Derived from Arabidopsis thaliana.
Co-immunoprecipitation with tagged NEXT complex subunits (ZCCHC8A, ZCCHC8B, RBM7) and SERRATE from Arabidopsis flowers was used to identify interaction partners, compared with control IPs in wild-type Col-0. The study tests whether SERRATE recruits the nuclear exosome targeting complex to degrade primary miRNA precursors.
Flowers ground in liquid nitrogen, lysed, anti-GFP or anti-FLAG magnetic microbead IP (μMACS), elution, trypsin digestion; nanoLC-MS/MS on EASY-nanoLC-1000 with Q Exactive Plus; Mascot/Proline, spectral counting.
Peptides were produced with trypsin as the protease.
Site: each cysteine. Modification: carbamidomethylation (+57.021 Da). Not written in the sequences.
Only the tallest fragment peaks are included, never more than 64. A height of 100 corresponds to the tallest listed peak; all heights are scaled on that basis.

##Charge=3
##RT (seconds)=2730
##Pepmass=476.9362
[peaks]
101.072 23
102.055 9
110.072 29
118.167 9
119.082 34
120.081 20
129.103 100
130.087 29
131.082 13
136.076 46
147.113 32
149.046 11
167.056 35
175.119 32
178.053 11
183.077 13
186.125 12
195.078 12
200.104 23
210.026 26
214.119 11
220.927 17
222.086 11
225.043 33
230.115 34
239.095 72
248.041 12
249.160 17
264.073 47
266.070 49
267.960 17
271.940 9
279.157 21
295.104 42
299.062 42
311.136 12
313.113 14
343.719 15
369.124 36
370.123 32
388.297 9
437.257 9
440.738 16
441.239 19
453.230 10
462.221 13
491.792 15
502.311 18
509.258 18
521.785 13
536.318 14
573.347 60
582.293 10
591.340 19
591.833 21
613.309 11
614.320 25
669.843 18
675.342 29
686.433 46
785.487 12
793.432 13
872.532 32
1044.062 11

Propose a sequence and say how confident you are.
#1 TQQAQSVIAQAKR, 0.99

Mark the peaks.
175.119 y1; 502.311 y4; 573.347 y5; 686.433 y6; 343.719 y6++; 872.532 y8; 536.318 y10++; 230.115 b2; 491.792 y9-H2O++; 591.340 y11-H2O++; 591.833 y11-NH3++; 101.072 immonium Q